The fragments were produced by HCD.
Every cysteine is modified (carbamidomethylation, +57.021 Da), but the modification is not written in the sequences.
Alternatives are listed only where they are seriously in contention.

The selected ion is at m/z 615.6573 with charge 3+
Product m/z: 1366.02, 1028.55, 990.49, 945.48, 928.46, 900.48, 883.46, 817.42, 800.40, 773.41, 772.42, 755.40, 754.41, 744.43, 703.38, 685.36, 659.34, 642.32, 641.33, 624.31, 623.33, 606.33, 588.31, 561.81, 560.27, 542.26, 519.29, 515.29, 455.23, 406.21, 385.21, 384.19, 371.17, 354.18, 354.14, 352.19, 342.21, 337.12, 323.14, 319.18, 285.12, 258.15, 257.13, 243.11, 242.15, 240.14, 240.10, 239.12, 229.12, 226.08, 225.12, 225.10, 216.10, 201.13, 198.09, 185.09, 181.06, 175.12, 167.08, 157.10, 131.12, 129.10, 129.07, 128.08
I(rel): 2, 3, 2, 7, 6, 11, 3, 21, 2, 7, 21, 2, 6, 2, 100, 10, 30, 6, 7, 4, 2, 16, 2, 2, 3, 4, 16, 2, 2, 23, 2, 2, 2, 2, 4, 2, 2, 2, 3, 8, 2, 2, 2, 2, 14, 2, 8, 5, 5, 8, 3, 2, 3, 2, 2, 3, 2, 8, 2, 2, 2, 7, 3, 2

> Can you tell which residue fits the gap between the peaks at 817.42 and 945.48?
A residue mass of 128.06, that of glutamine (Q), matches the observed gap of 128.06.

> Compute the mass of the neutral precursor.
It comes to 1843.950 Da, via (m/z − 1.00728) × 3.

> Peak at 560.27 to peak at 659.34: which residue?
The spacing of 99.07 matches valine (V), whose residue mass is 99.07.

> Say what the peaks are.
y1 (175.12); y3 (319.18); y4 (406.21); y5 (519.29); y6 (606.33); y7 (703.38); y7²⁺ (352.19); y8 (817.42); y9 (945.48); b2 (258.15); b5 (560.27); b6 (659.34); b7 (772.42); b8 (900.48); b9 (1028.55); y6-H2O (588.31); y7-H2O (685.36); y8-NH3 (800.40); y9-NH3 (928.46); b2-H2O (240.14); b4-H2O (455.23); b5-H2O (542.26); b6-H2O (641.33); b7-H2O (754.41); b7-NH3 (755.40); b8-NH3 (883.46); a7 (744.43); int PS-CO (157.10); int PS-H2O (167.08); int PS (185.09); int NT-H2O (198.09); int SL (201.13); int NT (216.10); int LQ (242.15); int QN (243.11); int QQ (257.13); int QQN (371.17); int PSLS (385.21)

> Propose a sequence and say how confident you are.
#1 KENTSVLQQNPSLSGSR	very strong

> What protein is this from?
Transcription initiation factor TFIID subunit 8 (TAF8, Q7Z7C8), residues 267 to 283.

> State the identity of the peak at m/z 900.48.
The identity of the m/z 900.48 peak is b8: the first 8 residues (KENTSVLQ), charge 1+.

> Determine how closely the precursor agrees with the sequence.
The calculated m/z is 615.6535, so the error is +6.1 ppm.

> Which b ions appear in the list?
b2, b5, b6, b7, b8 and b9.